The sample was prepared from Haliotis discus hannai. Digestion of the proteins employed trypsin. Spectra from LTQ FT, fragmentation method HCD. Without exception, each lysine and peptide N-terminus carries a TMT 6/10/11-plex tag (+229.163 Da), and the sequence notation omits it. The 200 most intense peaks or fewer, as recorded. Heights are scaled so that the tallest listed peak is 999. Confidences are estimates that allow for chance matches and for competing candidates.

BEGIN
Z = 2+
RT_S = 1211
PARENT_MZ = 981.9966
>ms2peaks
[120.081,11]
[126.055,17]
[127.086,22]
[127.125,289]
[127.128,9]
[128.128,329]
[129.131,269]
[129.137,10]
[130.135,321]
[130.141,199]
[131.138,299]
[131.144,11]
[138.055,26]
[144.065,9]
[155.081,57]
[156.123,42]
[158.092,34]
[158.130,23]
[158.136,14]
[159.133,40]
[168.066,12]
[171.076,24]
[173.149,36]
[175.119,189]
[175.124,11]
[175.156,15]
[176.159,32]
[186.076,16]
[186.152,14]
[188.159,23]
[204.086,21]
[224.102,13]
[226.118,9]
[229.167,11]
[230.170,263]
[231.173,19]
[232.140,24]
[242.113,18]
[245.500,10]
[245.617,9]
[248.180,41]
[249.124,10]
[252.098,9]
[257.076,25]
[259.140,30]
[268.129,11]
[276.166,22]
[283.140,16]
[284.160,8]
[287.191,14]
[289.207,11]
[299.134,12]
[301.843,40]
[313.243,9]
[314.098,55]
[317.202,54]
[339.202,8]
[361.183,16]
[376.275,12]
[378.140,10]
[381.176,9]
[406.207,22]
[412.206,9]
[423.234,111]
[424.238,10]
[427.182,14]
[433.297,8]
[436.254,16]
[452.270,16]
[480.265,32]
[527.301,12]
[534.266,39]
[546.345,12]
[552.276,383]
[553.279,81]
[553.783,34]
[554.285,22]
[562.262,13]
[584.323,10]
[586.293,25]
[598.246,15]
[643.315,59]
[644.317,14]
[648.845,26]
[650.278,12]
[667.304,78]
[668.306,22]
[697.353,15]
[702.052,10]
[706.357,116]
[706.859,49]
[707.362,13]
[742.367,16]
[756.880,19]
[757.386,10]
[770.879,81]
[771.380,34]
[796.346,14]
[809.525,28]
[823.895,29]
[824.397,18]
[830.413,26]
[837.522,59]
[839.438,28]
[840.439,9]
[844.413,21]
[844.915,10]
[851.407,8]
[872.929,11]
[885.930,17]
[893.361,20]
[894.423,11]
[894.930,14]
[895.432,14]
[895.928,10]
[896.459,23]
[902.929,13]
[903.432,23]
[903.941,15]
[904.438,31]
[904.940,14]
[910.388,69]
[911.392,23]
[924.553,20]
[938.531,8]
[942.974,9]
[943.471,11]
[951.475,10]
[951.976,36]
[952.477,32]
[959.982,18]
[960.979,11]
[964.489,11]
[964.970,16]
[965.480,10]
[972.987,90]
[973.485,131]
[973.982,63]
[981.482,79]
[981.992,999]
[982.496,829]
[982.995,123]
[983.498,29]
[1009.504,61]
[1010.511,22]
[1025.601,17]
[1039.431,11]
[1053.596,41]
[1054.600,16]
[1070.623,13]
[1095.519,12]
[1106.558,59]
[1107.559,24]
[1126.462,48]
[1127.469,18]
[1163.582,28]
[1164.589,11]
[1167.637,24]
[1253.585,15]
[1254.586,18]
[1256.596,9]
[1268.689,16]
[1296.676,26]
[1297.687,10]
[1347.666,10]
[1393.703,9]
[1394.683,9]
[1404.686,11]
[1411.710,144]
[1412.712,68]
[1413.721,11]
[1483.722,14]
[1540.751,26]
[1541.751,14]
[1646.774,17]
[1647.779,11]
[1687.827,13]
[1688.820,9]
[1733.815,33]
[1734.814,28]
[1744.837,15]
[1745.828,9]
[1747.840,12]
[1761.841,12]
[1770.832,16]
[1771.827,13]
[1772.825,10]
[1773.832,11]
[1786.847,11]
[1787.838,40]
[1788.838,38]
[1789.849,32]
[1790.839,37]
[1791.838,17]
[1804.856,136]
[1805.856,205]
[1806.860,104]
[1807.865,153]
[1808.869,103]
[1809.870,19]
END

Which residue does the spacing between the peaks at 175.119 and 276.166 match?
Peak-to-peak difference 101.047; matches threonine (T), residue mass 101.048.

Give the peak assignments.
981.992 → precursor^2
982.496 → precursor^2 13C
552.276 → y4
128.128 → tag reporter
130.135 → tag reporter
131.138 → tag reporter
127.125 → tag reporter
129.131 → tag reporter
230.170 → tag ion
130.141 → tag reporter
175.119 → y1
1411.710 → b8
973.485 → precursor-NH3^2
982.995 → precursor^2 13C2
706.357 → b8^2
423.234 → y3
972.987 → precursor-H2O^2
553.279 → y4 13C
770.879 → b9^2
667.304 → y5
910.388 → y7
1412.712 → b8 13C
973.982 → precursor-NH3^2 13C
837.522 → b3
317.202 → b1
706.859 → b8^2 13C
1126.462 → y9
1053.596 → b5
534.266 → y4-H2O
158.092 → y1-NH3
771.380 → b9^2 13C
480.265 → b2
259.140 → y2-NH3
983.498 → precursor^2 13C3
823.895 → y11^2
809.525 → a3
648.845 → b7^2
1540.751 → b9
1296.676 → b7
1167.637 → b6
911.392 → y7 13C
554.285 → y4 13C2
276.166 → y2
668.306 → y5 13C
406.207 → y3-NH3
844.413 → b10^2
924.553 → b4
893.361 → y7-NH3
231.173 → tag ion 13C
1127.469 → y9 13C
824.397 → y11^2 13C
1646.774 → y11
885.930 → b11-H2O^2
1025.601 → a5
452.270 → a2
1054.600 → b5 13C
1268.689 → a7
742.367 → y10^2
697.353 → b8-H2O^2
1483.722 → y10
894.930 → b11^2
796.346 → y6
895.432 → b11^2 13C
1541.751 → b9 13C
707.362 → b8^2 13C2
1687.827 → b10
650.278 → y5-NH3
120.081 → Imm-F
289.207 → a1
131.144 → tag reporter
1039.431 → y8
1647.779 → y11 13C
1413.721 → b8 13C2
249.124 → FT internal
424.238 → y3 13C
844.915 → b10^2 13C
1297.687 → b7 13C
584.323 → b6^2
129.137 → tag reporter
895.928 → b11^2 13C2
127.128 → tag reporter
1688.820 → b10 13C
1393.703 → b8-H2O
1394.683 → b8-NH3

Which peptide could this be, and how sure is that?
SYKSENEDEFTR
How sure: very strong
Other contenders: none

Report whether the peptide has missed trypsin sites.
1 left uncut: after K3.